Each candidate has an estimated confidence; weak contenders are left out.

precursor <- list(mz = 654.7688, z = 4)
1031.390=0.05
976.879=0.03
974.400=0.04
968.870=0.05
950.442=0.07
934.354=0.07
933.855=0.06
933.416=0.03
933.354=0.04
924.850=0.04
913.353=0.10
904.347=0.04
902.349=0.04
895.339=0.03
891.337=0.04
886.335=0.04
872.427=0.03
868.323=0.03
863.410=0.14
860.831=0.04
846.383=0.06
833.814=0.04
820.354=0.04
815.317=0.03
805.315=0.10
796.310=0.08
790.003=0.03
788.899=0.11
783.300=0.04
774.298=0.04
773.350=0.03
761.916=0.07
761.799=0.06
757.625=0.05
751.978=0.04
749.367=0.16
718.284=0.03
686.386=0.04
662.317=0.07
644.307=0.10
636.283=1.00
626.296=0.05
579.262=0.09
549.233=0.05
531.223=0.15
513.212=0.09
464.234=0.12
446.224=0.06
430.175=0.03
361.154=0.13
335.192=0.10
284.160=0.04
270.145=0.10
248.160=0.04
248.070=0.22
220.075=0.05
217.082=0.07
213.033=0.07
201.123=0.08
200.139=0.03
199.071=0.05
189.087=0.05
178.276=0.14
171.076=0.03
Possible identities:
  SC[+57.0215]LSTIESESSM[+15.9949]ANESNIGDESTK, carrying an aluminium ion in place of three protons (+23.958 Da) at an undetermined site (very likely, 90%)
Organism: Saccharomyces cerevisiae | Observed mass: 2615.046 Da
Ions assigned: 171.076 -> internal ST-H2O, 189.087 -> internal ST, 199.071 -> internal SE-H2O, 201.123 -> internal LS, 217.082 -> internal SE, 220.075 -> a2, 248.070 -> b2, 248.160 -> y2, 335.192 -> y3, 361.154 -> b3, 430.175 -> b4-H2O, 446.224 -> y4-H2O, 464.234 -> y4, 531.223 -> b5-H2O, 549.233 -> b5, 579.262 -> y5, 636.283 -> y6, 644.307 -> b6-H2O, 662.317 -> b6, 749.367 -> y7, 815.317 -> b7, 846.383 -> y8-NH3, 863.410 -> y8, 902.349 -> b8, 933.416 -> y9-NH3, 950.442 -> y9, 968.870 -> y18-H2O(2+), 1031.390 -> b9

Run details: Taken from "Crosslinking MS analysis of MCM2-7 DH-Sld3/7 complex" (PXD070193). Organism of origin: Saccharomyces cerevisiae. Sample conditions: run type: fraction series; material: purified MCM2-7 double hexamer-Sld3/Sld7 protein complex; treatment: BS3 crosslinking; dose: 5 mM BS3; extract: tryptic peptides, size exclusion enriched crosslinked peptides; fraction: SEC fraction 8. Enzymatic digestion was performed using trypsin. Instrument | Orbitrap Fusion Lumos.